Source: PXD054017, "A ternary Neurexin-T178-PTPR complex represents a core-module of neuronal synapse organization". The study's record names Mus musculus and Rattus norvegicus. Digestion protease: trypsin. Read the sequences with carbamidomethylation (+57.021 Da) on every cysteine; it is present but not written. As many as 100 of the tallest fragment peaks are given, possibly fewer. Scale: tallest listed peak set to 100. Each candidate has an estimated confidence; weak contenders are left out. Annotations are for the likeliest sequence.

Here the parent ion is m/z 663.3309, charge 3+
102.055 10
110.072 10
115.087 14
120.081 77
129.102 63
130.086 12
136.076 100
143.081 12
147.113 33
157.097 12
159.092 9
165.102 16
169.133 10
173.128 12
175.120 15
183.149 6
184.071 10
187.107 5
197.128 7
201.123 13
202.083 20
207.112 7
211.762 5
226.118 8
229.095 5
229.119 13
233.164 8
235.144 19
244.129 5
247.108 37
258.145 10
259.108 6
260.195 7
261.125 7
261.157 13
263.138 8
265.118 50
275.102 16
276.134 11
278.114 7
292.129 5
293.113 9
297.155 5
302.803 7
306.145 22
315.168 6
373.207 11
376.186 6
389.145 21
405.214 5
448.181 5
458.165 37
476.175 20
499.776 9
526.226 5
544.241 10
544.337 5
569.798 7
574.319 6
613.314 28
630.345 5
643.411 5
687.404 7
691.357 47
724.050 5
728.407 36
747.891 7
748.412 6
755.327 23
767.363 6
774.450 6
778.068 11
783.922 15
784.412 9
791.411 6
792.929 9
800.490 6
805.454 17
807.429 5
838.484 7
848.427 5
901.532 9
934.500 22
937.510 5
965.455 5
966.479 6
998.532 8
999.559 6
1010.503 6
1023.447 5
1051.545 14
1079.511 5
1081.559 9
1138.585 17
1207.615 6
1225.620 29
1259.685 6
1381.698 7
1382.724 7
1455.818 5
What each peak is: 147.11 [y1 +K], 373.21 [y3 +PE], 187.11 [y3^2+], 805.45 [y6 +IRY], 934.50 [y7 +E], 1081.56 [y8 +F], 1138.59 [y9 +G], 569.80 [y9^2+], 1225.62 [y10 +S], 613.31 [y10^2+], 1381.70 [y12 +GV], 691.36 [y12^2+], 747.89 [y13^2+ +I], 791.41 [y14^2+ +S], 848.43 [y15^2+ +N], 293.11 [b2 +EY], 129.10 [y1-H2O], 130.09 [y1-NH3], 258.15 [y2-H2O], 1207.62 [y10-H2O], 275.10 [b2-H2O], 389.15 [b3-H2O], 476.18 [b4-H2O], 102.06 [a1], 265.12 [a2], 157.10 [int GV], 173.13 [int SI-CO], 184.07 [int NS-H2O], 201.12 [int SI], 202.08 [int NS], 226.12 [int GVS-H2O], 244.13 [int GVS], 278.11 [int YN], 292.13 [int SGF], 297.16 [int NSI-H2O], 315.17 [int NSI], 120.08 [immonium F], 136.08 [immonium Y]
First choice: EYNSIGVSGFEIRYPEK
Reliability: high
Modifications: none | Error: +1.1 ppm | Backbone bonds with an ion: 11 of 16 | Observed mass: 1986.971 Da
Looks chimeric with: AAYVEPVDDKTLLENAIK, charge 3, m/z 663.69; its peaks: 143.08 [b2], 260.20 [y2], 306.15 [b3], 405.21 [b4], 574.32 [y5], 687.40 [y6], 800.49 [y7], 901.53 [y8], 1259.69 [y11]